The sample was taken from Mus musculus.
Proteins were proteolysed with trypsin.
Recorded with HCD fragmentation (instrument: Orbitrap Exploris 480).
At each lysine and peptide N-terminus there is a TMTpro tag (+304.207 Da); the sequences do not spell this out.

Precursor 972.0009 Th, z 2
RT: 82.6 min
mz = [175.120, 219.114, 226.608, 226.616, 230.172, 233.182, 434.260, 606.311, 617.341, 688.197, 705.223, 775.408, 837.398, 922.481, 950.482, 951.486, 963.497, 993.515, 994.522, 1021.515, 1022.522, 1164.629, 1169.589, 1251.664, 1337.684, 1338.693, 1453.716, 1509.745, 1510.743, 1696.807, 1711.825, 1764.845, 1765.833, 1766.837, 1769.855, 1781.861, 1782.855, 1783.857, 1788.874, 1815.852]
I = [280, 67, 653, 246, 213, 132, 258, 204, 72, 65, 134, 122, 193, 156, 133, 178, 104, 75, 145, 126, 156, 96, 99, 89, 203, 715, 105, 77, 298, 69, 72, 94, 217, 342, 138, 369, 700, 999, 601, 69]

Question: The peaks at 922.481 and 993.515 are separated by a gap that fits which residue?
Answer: The spacing comes out at 71.034. That corresponds to alanine (A), residue mass 71.037.

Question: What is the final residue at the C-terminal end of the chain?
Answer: Arginine, written R.

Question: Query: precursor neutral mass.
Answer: 1941.987 Da, found by subtracting 1.00728 from the m/z and multiplying the difference by 2.

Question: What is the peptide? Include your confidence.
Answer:
1. EGDSSGLAFASNSLQR (prob. 99%)

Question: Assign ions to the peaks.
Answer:
175.12,y1
434.26,b1
606.31,b3
617.34,y5
775.41,y7
837.40,b6
922.48,y8
950.48,b7
993.52,y9
1021.52,b8
1022.52,b8 M+1
1337.68,y13
1509.75,y15

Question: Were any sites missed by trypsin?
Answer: None.

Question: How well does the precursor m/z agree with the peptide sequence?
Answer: The calculated m/z comes out at 971.9931, for an error of +8.0 ppm.

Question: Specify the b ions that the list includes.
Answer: b1, b3, b6, b7 and b8.

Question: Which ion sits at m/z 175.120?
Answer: The ion y1 accounts for m/z 175.120: the last residue (R), charge 1+.